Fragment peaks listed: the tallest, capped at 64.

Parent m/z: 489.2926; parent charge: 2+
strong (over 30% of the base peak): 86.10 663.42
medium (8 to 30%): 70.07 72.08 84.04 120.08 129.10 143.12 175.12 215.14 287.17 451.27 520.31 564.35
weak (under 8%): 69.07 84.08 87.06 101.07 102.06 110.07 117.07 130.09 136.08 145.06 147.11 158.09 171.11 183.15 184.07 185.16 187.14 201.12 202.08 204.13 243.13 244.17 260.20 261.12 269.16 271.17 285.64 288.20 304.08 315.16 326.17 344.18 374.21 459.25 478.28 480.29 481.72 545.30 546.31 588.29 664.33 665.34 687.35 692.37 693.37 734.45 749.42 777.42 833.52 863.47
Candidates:
  GSGIVLYLR, almost certain
Modified residues: none
Elemental formula: C45H76N12O12
Calculated mass: 976.5706 Da
Mass error: +0.1 ppm
Explained intensity: 56%
Fragment matches: 86.10: immonium L/I; 663.42: y5; 72.08: immonium V; 564.35: y4; 143.12: int. GI-CO; 287.17: a4; 175.12: y1; 451.27: y3; 136.08: immonium Y; 184.07: b3-H2O; 171.11: int. GI; 833.52: y7; 145.06: b2; 117.07: a2; 288.20: y2; 315.16: b4; 480.29: precursor-H2O 2+; 202.08: b3; 158.09: y1-NH3; 271.17: y2-NH3

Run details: Sampled organism(s): Maribacter sp. MAR_2009_72. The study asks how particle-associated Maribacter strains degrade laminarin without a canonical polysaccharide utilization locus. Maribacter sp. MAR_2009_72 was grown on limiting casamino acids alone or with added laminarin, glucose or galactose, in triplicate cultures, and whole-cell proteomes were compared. Recorded for this sample: strain: MAR_2009_72 (DSM 29384); material: cells; medium: HaHa_100V with 0.3 g/L casamino acids; treatment: galactose; dose: 2 g/L; time: harvest at OD600 0.25. The protease used was trypsin. Acquisition details: instrument Q Exactive HF, fragmentation HCD.